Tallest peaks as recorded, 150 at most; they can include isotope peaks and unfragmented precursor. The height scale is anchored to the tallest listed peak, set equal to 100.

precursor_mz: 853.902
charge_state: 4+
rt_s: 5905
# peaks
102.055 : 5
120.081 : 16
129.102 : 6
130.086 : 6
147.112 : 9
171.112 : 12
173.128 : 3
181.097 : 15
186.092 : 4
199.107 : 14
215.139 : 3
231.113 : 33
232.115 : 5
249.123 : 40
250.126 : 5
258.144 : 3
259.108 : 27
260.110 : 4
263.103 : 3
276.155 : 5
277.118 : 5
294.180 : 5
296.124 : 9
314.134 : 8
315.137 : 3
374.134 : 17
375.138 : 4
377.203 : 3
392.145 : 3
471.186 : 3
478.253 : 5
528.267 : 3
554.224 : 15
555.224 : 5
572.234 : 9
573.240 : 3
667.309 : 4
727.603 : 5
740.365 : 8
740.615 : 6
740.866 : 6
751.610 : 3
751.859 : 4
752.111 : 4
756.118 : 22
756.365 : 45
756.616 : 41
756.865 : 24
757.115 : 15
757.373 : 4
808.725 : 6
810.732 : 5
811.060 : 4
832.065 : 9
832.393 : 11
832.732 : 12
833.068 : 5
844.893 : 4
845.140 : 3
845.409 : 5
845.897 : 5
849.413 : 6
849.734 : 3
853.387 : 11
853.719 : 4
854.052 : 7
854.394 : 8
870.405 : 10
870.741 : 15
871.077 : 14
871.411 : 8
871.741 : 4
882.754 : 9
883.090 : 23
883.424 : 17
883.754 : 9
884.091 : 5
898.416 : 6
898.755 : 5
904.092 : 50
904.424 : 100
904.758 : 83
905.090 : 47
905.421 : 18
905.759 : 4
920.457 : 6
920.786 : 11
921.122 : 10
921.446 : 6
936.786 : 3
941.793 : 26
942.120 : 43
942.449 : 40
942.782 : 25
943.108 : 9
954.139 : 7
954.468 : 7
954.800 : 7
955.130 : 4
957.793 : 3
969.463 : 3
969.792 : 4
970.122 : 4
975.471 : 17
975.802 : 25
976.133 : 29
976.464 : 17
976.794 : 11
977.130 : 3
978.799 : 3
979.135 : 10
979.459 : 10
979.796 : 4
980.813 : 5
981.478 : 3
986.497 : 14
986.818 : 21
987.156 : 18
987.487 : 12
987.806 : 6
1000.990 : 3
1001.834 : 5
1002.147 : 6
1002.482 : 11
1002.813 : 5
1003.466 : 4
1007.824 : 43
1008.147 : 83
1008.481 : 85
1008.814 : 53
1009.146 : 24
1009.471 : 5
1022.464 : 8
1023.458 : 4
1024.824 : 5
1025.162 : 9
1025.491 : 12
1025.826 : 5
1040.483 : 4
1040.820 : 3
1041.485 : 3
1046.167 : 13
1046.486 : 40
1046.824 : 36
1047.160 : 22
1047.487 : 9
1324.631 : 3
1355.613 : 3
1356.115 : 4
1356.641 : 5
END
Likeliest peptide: EFDPTITDASLSLPSRRM[+15.9949]QNDTAENETTEK (prob. 90%)
Molecular formula: C140H226N40O57S
Monoisotopic mass: 3411.5736 Da
Intensity explained: 61%
Backbone bonds with an ion: 12 of 29
Measured neutral mass: 3411.579 Da
Stretches of unproven order: E1-F2, A9-D21, T22-E26
Ion assignments: y1 (147.112) | y2 (276.155) | y3 (377.203) | y4 (478.253) | y9 (1022.464) | y22^3+ (832.065) | y23^3+ (870.405) | y24^2+ (1355.613) | y24^3+ (904.092) | y25^3+ (941.793) | y26^3+ (975.471) | y27^3+ (1007.824) | y27^4+ (756.118) | y28^3+ (1046.167) | b2 (277.118) | b3 (392.145) | b26^3+ (979.135) | b28^3+ (1046.486) | y1-18 (129.102) | y1-17 (130.086) | y2-18 (258.144) | y4-17^2+ (231.113) | y17-17^2+ (1003.466) | b2-18 (259.108) | b3-18 (374.134) | b4-18 (471.186) | b5-18 (572.234) | a1 (102.055) | a2 (249.123) | p-18^4+ (849.413) | internal PT-28 (171.112) | internal PT-18 (181.097) | internal PT (199.107) | internal TI (215.139) | internal FD (263.103) | internal DPT-18 (296.124) | internal DPT (314.134) | internal PTITD (528.267) | Imm-F (120.081) | a2 13C (250.126) | b2-18 13C (260.110) | internal DPT 13C (315.137) | b3-18 13C (375.138) | b5-18 13C (573.240) | y27^4+ 13C (756.365) | y27^4+ 13C2 (756.616) | y27^4+ 13C3 (756.865) | y22^3+ 13C (832.393) | y22^3+ 13C2 (832.732) | y22^3+ 13C3 (833.068) | y23^3+ 13C (870.741) | y23^3+ 13C2 (871.077) | y23^3+ 13C3 (871.411) | y24^3+ 13C (904.424) | y24^3+ 13C2 (904.758) | y24^3+ 13C3 (905.090) | y25^3+ 13C (942.120) | y25^3+ 13C2 (942.449) | y25^3+ 13C3 (942.782) | y26^3+ 13C (975.802) | y26^3+ 13C2 (976.133) | y26^3+ 13C3 (976.464) | y9 13C (1023.458) | b28^3+ 13C (1046.824) | b28^3+ 13C2 (1047.160) | b28^3+ 13C3 (1047.487) | y24^2+ 13C (1356.115)

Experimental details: The material is from Homo sapiens. Protease used: trypsin. The data were collected using HCD fragmentation.